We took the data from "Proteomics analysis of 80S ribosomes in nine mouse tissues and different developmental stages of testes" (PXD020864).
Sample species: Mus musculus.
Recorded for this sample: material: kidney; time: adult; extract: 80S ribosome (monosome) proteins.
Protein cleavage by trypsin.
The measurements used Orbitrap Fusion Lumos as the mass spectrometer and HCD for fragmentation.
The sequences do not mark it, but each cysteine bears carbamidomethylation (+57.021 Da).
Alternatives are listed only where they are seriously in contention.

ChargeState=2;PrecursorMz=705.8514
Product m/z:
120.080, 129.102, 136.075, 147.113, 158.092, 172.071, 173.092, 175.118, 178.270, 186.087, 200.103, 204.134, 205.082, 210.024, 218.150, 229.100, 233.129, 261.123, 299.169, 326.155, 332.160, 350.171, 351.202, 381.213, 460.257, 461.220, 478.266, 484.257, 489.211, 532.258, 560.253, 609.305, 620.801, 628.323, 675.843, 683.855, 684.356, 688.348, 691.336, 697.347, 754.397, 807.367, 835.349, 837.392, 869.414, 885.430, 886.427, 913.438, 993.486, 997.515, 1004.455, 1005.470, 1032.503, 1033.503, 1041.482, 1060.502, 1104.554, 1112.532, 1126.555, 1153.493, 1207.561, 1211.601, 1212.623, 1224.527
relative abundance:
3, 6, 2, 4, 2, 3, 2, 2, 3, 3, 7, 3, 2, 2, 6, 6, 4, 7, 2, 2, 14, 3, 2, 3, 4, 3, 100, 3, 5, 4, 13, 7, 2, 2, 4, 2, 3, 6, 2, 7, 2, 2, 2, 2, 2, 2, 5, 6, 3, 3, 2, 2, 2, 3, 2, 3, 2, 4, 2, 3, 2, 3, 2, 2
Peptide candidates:
- AQVAQPGGDTIFGK + a sodium ion in place of a proton (+21.982 Da) (site open)	40%
Observed mass: 1409.688 Da
Annotated peaks: 147.113: y1, 204.134: y2, 351.202: y3, 913.438: y9, 1112.532: y11, 1211.601: y12, 200.103: b2, 299.169: b3, 1060.502: b11, 1207.561: b12, 129.102: y1-H2O, 1032.503: a11, 120.080: imm(F)